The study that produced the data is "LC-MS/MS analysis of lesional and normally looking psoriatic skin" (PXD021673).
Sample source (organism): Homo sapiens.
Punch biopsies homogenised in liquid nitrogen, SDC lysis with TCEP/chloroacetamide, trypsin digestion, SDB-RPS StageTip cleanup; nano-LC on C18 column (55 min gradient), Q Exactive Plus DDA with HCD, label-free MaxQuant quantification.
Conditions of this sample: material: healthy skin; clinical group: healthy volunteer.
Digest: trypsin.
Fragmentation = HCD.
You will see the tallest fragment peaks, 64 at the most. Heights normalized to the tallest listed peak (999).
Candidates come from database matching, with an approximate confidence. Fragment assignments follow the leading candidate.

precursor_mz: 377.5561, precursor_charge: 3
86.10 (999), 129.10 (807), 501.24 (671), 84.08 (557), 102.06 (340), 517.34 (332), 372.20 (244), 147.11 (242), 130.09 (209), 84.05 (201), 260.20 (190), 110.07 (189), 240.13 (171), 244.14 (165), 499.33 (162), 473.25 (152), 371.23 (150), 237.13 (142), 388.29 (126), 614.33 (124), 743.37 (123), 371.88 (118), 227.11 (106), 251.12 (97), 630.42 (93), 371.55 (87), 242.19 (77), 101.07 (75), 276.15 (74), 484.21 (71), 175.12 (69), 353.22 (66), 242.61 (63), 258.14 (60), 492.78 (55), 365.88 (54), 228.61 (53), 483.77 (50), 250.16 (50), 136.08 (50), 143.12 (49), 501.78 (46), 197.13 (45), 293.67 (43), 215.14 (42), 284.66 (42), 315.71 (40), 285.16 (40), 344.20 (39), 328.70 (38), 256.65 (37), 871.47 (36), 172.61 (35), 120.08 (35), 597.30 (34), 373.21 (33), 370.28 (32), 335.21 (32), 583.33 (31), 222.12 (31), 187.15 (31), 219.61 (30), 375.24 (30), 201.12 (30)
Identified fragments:
* 147.11 = y1+
* 260.20 = y2+
* 388.29 = y3+
* 517.34 = y4+
* 630.42 = y5+
* 315.71 = y5++
* 244.14 = b2+
* 372.20 = b3+
* 501.24 = b4+
* 251.12 = b4++
* 614.33 = b5+
* 743.37 = b6+
* 871.47 = b7+
* 492.78 = b8++
* 129.10 = y1-H2O+
* 130.09 = y1-NH3+
* 242.19 = y2-H2O+
* 370.28 = y3-H2O+
* 499.33 = y4-H2O+
* 250.16 = y4-H2O++
* 371.23 = y6-H2O++
* 227.11 = b2-NH3+
* 484.21 = b4-NH3+
* 242.61 = b4-NH3++
* 597.30 = b5-NH3+
* 483.77 = b8-H2O++
* 344.20 = a3+
* 473.25 = a4+
* 371.55 = precursor-H2O+++
* 371.88 = precursor-NH3+++
* 240.13 = int EK-H2O
* 258.14 = int EK
* 84.05 = imm. E-H2O
* 84.08 = imm. K-NH3
* 86.10 = imm. L/I
* 101.07 = imm. Q
* 102.06 = imm. E
Hits:
1) SRQELEKLK - 99%
Formula: C48H87N15O16; Mass error: +0.8 ppm; Cleavages seen: 7 of 8; Source protein: Myosin-11 (MYH11, P35749); Species: Homo sapiens; Measured neutral mass: 1129.646 Da